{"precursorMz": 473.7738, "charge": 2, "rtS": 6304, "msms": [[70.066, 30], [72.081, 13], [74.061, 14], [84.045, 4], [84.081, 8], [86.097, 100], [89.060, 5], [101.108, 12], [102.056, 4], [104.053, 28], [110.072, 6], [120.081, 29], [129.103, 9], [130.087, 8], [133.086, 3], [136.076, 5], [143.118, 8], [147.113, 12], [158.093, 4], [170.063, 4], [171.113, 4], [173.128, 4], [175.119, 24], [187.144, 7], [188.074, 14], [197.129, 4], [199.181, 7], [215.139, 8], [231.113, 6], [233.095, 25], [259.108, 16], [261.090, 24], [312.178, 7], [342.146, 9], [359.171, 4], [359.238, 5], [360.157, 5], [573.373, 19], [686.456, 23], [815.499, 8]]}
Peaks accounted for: 175.119 [y1], 359.238 [y3], 573.373 [y5], 686.456 [y6], 815.499 [y7], 261.090 [b2], 158.093 [y1-NH3], 233.095 [a2], 187.144 [int. LT-CO], 197.129 [int. LT-H2O], 215.139 [int. LT], 74.061 [immonium T], 84.045 [immonium E-H2O], 86.097 [immonium L/I], 102.056 [immonium E], 104.053 [immonium M]
Shortlist: {"MELTLIAR": "high"}
Elemental formula: C41H75N11O12S
Monoisotopic mass: 945.5317 Da
Backbone bonds with an ion: 5 of 7
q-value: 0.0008
Protein: Vesicle-trafficking protein SEC22b (sec-22, Q94241)
Position in protein: 1-8
Neutral mass: 945.533 Da
Stretches of unproven order: T4-L5, I6-A7

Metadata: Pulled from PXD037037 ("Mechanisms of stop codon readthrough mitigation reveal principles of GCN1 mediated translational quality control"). The study covers Caenorhabditis elegans and Homo sapiens. Proteins were proteolysed with trypsin. Precursors were fragmented using HCD; instrument: Q Exactive HF.